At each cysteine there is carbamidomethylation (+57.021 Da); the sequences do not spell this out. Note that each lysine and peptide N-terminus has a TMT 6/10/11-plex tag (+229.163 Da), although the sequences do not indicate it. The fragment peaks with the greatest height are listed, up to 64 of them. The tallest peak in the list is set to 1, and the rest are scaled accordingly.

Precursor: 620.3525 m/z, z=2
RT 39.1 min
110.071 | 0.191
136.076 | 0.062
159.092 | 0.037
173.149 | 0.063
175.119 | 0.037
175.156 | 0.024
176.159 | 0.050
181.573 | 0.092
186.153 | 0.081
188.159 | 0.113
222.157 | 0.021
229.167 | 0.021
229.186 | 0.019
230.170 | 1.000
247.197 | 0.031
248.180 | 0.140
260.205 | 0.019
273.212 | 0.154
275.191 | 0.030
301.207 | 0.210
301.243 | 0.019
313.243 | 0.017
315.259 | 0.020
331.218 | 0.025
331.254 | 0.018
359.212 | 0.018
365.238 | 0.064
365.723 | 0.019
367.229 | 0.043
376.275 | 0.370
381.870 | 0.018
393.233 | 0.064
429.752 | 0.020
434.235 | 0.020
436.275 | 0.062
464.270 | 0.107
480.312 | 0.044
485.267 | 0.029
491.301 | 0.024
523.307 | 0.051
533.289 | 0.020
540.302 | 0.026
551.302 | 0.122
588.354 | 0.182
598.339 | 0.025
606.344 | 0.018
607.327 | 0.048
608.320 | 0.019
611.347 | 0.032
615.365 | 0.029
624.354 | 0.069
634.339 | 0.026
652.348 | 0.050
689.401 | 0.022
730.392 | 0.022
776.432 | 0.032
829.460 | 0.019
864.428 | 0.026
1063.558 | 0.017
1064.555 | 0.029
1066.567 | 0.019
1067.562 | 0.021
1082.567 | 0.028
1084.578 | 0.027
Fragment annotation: 376.275 [y1 +K] | 491.301 [y2 +D] | 588.354 [y3 +P] | 689.401 [y4 +T] | 776.432 [y5 +S] | 301.207 [b1 +A] | 464.270 [b2 +Y] | 551.302 [b3 +S] | 652.348 [b4 +T] | 864.428 [b6 +PD] | 533.289 [b3-H2O] | 634.339 [b4-H2O] | 273.212 [a1] | 436.275 [a2] | 523.307 [a3] | 624.354 [a4] | 611.347 [prec-H2O²⁺] | 136.076 [imm Y] | 230.170 [intact tag]
Best match: AYSTPDK (0.99)
Modifications: only the fixed ones | Elemental formula: C50[13C]8H92N10[15N]2O17 | Calculated mass: 1238.6912 Da | From protein: Calcium uptake protein 1, mitochondrial (Micu1, Q8VCX5) | Position in protein: 122-128 | Species: Mus musculus

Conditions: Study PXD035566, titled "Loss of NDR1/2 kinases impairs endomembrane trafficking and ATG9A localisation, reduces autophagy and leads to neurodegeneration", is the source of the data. The sample originates from Mus musculus. Recorded for this sample: strain: C57BL/6J background; material: hippocampus; time: postnatal day 20; extract: total proteome (phospho-enrichment flow-through), high-pH reversed-phase fraction; tmt mix: 5 control and 5 Ndr1/2 double knockout hippocampi; fraction: high-pH fraction 4. The proteins underwent trypsin digestion. The peptide ions were fragmented by HCD; the mass spectrometer was Orbitrap Eclipse.